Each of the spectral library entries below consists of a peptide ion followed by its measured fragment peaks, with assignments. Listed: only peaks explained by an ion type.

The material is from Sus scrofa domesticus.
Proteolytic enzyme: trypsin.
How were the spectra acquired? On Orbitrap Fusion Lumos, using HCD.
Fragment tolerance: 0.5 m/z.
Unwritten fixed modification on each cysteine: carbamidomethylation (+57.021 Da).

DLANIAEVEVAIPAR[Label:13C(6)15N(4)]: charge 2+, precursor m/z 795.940
185.06 144 y(1)
201.15 307 a(2)
229.07 252 b(2)
300.12 216 b(3)
353.19 699 y(3)
414.25 228 b(4)
466.20 167 y(4)
527.38 149 b(5)
537.32 320 y(5)
727.28 193 b(7)
765.43 275 y(7)
864.47 307 y(8)
993.41 370 y(9)
994.47 225 y(9) isotope
1064.52 999 y(10)
1065.45 555 y(10) isotope
1177.51 152 y(11)
Match confidence: 99%